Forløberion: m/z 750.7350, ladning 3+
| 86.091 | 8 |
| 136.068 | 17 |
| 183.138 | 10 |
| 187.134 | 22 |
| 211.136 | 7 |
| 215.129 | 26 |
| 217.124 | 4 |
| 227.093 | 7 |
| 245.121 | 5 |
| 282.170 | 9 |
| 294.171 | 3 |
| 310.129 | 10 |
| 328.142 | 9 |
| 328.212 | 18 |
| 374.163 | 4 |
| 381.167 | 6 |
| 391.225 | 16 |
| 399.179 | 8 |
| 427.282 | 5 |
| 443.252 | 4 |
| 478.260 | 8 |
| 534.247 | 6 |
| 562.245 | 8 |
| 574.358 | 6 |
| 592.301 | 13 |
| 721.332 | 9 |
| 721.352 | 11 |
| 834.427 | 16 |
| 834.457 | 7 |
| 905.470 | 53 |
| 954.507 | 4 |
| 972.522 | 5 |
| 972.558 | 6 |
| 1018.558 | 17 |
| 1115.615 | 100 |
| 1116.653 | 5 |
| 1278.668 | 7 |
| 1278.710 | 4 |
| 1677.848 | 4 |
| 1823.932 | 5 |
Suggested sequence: TLIVFPETAYPIALENSPFK
Estimated confidence: 0.99
Modified residues: none; Error: -6.7 ppm; Backbone bonds with an ion: 10 of 19; Protein's organism: Helicobacter pylori; Stretches of unproven order: T1-V4, P6-A9, S17-K20
Fragment matches: 1115.615 is y10 | 905.470 is y8 | 1018.558 is y9 | 834.427 is y7 | 592.301 is y5 | 721.352 is y6 | 562.245 is PETAY internal | 478.260 is y4 | 1278.668 is y11 | 574.358 is b5 | 972.522 is b9 | 1823.932 is y16

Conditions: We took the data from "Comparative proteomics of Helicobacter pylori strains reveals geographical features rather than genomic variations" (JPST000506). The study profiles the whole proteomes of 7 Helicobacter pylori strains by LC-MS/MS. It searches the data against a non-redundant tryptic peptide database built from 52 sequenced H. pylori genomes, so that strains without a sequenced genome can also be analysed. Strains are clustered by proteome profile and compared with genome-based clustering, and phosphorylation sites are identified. Sample conditions: organism: Helicobacter pylori. The digesting enzyme was trypsin.